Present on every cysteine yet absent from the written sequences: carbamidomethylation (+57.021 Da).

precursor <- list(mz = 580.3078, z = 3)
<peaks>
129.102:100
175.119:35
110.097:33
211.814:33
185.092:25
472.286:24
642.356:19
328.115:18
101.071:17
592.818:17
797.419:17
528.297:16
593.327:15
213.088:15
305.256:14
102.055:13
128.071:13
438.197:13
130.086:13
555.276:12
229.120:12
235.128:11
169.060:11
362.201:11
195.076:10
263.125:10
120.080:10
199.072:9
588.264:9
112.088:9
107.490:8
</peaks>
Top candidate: (+26.02)-EGDKVEIQEGRPLSR [probable, 90%]
Monoisotopic mass: 1737.9010 Da | Error: +0.4 ppm | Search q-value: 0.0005 | Protein: Small ribosomal subunit protein uS17 (rpsQ, Q0K628) | Location: 62-76 | Taxon: Cupriavidus necator
Peak identities: 101.071 (imm. Q), 102.055 (imm. E), 112.088 (imm. R-NH3), 128.071 (a1+), 175.119 (y1+), 185.092 (a2+), 195.076 (b2-H2O+), 213.088 (b2+), 229.120 (internal VE), 328.115 (b3+), 438.197 (b4-H2O+), 472.286 (y4+), 528.297 (y9++), 555.276 (b5+), 592.818 (y10++), 642.356 (y11++), 797.419 (b7+)

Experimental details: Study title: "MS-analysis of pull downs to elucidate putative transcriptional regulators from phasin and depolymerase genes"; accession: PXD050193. Source organism: Cupriavidus necator H16. Promoter pull-down assays with crude protein extracts of a Ralstonia eutropha (Cupriavidus necator) H16-derived PHA copolymer-producing strain were used to find putative transcriptional regulators of the phasin gene phaP1 and the depolymerase genes phaZ3 and phaZ5. Extracts came from the growth phase (24 h, basal PHA) and the PHA-accumulation phase (72 h) on canola oil. The proteins underwent trypsin digestion. Acquisition was done on Q Exactive HF. The peak lists were processed by MaxQuant, which moves fragments of known charge to their 1+ m/z.